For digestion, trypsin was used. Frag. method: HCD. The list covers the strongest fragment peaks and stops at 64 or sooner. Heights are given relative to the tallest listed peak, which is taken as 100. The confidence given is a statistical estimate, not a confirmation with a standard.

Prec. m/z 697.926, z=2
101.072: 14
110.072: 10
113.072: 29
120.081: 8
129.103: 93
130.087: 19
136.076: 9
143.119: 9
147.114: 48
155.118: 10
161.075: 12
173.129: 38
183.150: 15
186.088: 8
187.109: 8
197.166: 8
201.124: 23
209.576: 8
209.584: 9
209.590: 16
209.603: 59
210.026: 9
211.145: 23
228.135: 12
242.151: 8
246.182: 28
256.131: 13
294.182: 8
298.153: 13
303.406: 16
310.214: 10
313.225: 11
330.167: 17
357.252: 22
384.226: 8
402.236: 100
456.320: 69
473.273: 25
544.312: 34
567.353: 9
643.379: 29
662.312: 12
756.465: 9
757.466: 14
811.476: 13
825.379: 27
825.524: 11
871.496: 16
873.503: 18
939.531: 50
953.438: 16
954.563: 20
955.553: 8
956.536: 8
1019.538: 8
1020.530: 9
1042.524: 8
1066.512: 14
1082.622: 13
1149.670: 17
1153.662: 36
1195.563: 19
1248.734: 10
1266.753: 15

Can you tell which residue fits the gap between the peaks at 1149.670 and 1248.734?
Delta = 99.064; match: valine (V) (residue mass 99.068).

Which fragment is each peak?
mz,ion
147.11,y1
246.18,y2
456.32,y4
825.52,y7
954.56,y8
1082.62,y9
1153.66,y10
1266.75,y11
313.23,b3
811.48,b7
939.53,b8
1149.67,b10
1248.73,b11
129.10,y1-H2O
130.09,y1-NH3
567.35,y5-NH3
310.21,int. PLV
101.07,immonium Q

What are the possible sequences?
1. KLAQEQIQPLVK (0.99)